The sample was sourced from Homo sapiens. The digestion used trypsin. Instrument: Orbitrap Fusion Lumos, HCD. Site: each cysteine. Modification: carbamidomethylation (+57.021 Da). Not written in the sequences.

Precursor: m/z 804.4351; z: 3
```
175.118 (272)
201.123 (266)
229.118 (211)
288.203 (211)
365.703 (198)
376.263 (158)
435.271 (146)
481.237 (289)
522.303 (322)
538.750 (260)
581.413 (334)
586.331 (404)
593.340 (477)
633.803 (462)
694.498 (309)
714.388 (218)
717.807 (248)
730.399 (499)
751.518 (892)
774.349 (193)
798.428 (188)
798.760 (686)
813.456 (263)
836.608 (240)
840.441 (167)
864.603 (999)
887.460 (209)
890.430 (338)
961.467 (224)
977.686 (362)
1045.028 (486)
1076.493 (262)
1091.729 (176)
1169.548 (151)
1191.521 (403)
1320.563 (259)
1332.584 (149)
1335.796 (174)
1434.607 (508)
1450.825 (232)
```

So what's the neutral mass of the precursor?
2410.283 Da, where the mass equals 3 times (m/z − 1.00728).

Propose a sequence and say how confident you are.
{"RVVLLLGLLNEDDACHASFLR": "99%"}

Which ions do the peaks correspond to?
175.12: y1 | 288.20: y2 | 365.70: y6^2+ | 376.26: b7^2+ | 435.27: y3 | 481.24: y8^2+ | 522.30: y4 | 538.75: y9^2+ | 581.41: b5 | 593.34: y5 | 694.50: b6 | 717.81: y12^2+ | 730.40: y6 | 751.52: b7 | 774.35: y13^2+ | 798.43: p-18^3+ | 798.76: p-17^3+ | 836.61: a8 | 864.60: b8 | 890.43: y7 | 961.47: y8 | 977.69: b9 | 1076.49: y9 | 1091.73: b10 | 1191.52: y10 | 1320.56: y11 | 1335.80: b12 | 1434.61: y12 | 1450.83: b13

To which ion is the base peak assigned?
The annotation at m/z 864.603 is b8, which stands for the first 8 residues (RVVLLLGL), charge 1+.

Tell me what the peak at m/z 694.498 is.
It is b6 at m/z 694.498: the first 6 residues (RVVLLL), charge 1+.